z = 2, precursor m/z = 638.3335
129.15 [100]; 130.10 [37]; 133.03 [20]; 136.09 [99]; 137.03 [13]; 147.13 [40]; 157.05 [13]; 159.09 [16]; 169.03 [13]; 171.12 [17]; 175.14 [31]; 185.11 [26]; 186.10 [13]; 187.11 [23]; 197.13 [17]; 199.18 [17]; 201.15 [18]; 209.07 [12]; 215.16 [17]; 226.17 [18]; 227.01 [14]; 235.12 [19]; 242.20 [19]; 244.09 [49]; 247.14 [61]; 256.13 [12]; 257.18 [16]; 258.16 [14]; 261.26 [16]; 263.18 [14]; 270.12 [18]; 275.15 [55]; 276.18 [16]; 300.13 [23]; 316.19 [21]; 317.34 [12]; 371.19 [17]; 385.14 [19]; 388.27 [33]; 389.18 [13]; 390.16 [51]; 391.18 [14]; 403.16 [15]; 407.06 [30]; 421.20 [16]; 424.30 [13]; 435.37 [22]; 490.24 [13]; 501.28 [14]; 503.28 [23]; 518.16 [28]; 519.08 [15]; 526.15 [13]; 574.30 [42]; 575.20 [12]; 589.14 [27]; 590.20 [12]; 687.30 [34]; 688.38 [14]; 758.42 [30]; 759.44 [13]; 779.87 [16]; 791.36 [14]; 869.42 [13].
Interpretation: (-h2o)-EYDQALADLKK, 99%
Molecular formula: C57H90N14O19 | Calculated mass: 1274.6507 Da | Precursor error: +1.4 ppm | Explained intensity: 47% | Bond coverage: 8 of 10 | Source protein: Peptidyl-prolyl cis-trans isomerase D (Ppid, Q9CR16) | Position in protein: 322-332 | Precursor neutral mass: 1274.652 Da | Order not fixed by the main ion series: E1-D3
Identified fragments: y1 (147.13), y2 (275.15), y3 (388.27), y4 (503.28), y5 (574.30), y6 (687.30), y7 (758.42), b3 (390.16), b4 (518.16), b5 (589.14), y1-H2O (129.15), a2 (247.14), a4 (490.24), y9++ or b4-NH3 (501.28), imm(Y) (136.09), b3 M+1 (391.18), y5 M+1 (575.20), b5 M+1 (590.20), y6 M+1 (688.38), y7 M+1 (759.44)

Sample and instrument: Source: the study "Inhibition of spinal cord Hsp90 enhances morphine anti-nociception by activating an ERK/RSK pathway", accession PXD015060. Species: Mus musculus. Spinal cord lysates (100 µg) separated by 10% SDS-PAGE, Coomassie stained, each lane cut into six slices, in-gel trypsin digestion, C18 desalting; LC-MS/MS on Orbitrap Fusion Lumos. The sample: material: spinal cord lysate; extract: SDS-PAGE gel slice, in-gel trypsin digest. The mass spectrometer used for acquisition was Orbitrap Fusion Lumos. Low-resolution MS/MS; allow 0.5 m/z on fragment masses.